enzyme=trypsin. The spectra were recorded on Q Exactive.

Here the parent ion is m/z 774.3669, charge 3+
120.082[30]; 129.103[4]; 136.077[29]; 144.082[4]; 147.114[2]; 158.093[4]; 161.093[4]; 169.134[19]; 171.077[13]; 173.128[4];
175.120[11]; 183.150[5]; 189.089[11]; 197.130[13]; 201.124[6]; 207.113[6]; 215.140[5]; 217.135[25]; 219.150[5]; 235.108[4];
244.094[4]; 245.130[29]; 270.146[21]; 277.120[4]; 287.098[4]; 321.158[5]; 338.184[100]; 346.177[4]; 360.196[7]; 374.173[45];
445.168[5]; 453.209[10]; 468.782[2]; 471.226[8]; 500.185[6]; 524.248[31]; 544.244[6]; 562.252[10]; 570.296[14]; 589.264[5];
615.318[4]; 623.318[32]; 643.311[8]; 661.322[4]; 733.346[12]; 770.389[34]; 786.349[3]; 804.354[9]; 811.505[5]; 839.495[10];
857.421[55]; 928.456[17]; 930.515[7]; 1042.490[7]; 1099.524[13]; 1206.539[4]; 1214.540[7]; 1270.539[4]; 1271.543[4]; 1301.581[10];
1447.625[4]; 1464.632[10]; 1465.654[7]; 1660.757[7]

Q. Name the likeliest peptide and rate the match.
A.
* TSVPFEPVYSDGNASFVADYR [99%]

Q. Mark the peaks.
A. 338.184 -> y2+, 857.421 -> y7+, 374.173 -> internal PFE, 770.389 -> y6+, 623.318 -> y5+, 524.248 -> y4+, 120.082 -> Imm-F, 245.130 -> internal PF, 136.077 -> Imm-Y, 217.135 -> internal PF-CO, 270.146 -> b3-H2O+, 169.134 -> internal VP-CO, 928.456 -> y8+, 570.296 -> internal PFEPV, 1099.524 -> y10+, 197.130 -> internal VP, 171.077 -> b2-H2O+, 189.089 -> b2+, 175.120 -> y1+, 1464.632 -> y13+, 1301.581 -> y12+, 453.209 -> y3+, 562.252 -> internal PVYSD, 643.311 -> b6-H2O+, 471.226 -> internal PFEP, 360.196 -> internal PVY, 1660.757 -> y15+, 1214.540 -> y11+, 1042.490 -> y9+, 207.113 -> internal SF-CO, 321.158 -> y2-NH3+, 235.108 -> internal SF, 661.322 -> b6+, 1447.625 -> b14-NH3+, 158.093 -> y1-NH3+, 161.093 -> a2+, 277.120 -> internal FE, 287.098 -> internal DGN

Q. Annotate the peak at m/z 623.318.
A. The annotation at m/z 623.318 is y5+, which stands for the last 5 residues (VADYR), charge 1+.

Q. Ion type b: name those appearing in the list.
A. b2 and b6.